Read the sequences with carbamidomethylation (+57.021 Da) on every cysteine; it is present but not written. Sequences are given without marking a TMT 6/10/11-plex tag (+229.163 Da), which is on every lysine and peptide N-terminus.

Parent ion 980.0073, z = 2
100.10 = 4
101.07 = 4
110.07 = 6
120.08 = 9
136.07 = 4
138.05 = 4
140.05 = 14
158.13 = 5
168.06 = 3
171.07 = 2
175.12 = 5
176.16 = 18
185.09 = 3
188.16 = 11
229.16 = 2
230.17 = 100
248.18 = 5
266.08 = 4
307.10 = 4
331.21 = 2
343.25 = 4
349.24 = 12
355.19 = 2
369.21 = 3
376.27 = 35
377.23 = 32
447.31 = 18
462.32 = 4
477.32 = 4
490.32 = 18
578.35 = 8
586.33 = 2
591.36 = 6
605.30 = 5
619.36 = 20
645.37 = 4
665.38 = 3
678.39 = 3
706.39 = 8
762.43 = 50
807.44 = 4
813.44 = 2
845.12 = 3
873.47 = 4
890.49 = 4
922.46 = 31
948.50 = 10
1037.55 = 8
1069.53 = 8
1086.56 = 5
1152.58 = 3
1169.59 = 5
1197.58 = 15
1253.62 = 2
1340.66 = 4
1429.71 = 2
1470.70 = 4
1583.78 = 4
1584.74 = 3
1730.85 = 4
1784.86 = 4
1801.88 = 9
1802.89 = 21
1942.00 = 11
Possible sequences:
- FLESTDFQPSMAK - 0.90
Mods: only the fixed ones | Monoisotopic mass: 1958.0225 Da | Share of listed intensity explained: 68% | Cleavages seen: 12 of 12 | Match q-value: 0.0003 | Species: Nematostella vectensis | Neutral mass: 1958.000 Da
Matched peaks: {"101.07": "Q immonium", "120.08": "F immonium", "185.09": "internal PS", "230.17": "whole tag", "349.24": "a1", "376.27": "y1", "377.23": "b1", "447.31": "y2", "462.32": "a2", "490.32": "b2", "578.35": "y3", "591.36": "a3", "619.36": "b3", "665.38": "y4", "678.39": "a4", "706.39": "b4", "762.43": "y5", "807.44": "b5", "873.47": "y6-NH3", "890.49": "y6", "922.46": "b6", "1037.55": "y7", "1069.53": "b7", "1152.58": "y8", "1169.59": "a8", "1197.58": "b8", "1253.62": "y9", "1340.66": "y10"}

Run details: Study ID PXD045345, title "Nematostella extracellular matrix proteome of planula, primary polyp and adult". This sample is of Nematostella vectensis origin. Experimental condition: material: decellularized mesoglea (extracellular matrix). The protein sample was treated with trypsin for digestion. What were the spectra measured on? Q Exactive.